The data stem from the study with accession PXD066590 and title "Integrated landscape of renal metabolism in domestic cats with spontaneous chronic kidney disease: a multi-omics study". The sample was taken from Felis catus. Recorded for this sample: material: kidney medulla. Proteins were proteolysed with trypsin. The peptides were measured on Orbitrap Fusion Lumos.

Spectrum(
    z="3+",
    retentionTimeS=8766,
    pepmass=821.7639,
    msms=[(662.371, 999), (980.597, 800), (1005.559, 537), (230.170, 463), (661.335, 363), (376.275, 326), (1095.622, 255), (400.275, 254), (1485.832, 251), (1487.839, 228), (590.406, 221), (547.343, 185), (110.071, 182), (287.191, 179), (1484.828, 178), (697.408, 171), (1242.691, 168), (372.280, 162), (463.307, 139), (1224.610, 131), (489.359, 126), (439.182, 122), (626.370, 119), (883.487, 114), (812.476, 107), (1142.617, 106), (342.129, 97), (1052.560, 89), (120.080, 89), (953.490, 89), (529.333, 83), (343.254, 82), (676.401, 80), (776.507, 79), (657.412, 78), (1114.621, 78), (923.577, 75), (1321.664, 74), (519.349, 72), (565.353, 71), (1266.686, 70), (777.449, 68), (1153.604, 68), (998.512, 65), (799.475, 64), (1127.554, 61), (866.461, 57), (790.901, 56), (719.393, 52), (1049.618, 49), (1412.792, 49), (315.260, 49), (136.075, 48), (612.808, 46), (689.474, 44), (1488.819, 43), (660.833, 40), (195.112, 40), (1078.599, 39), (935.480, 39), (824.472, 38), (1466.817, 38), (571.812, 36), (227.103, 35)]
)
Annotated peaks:
m/z 1005.56: b_6
m/z 230.17: tag ion
m/z 661.34: y_9^2
m/z 376.28: y_1
m/z 110.07: Imm-H
m/z 697.41: y_4
m/z 463.31: y_2
m/z 1224.61: y_8
m/z 439.18: int. PPED
m/z 626.37: y_3
m/z 883.49: y_5
m/z 1142.62: b_7
m/z 342.13: int. PED
m/z 120.08: Imm-F
m/z 529.33: b_2
m/z 343.25: b_1
m/z 676.40: b_3
m/z 1114.62: a_7
m/z 1321.66: y_9
m/z 777.45: b_4
m/z 998.51: y_6
m/z 1127.55: y_7
m/z 866.46: y_5-NH3
m/z 790.90: b_11^2
m/z 315.26: a_1
m/z 136.08: Imm-Y
m/z 612.81: y_8^2
m/z 571.81: b_7^2
Proposed peptide: (tmt)-LWFTLDHPPEDWAYSK(tmt)
Confidence: 99%
PTMs: a TMT 6/10/11-plex tag on the N-terminus and a TMT 6/10/11-plex tag on K16; Formula: C113[13C]8H169N23[15N]2O30; Precursor mass error: +0.9 ppm; Bond coverage: 14 of 15; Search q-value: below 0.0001; Species: Felis catus; Order taken from the database: L5-D6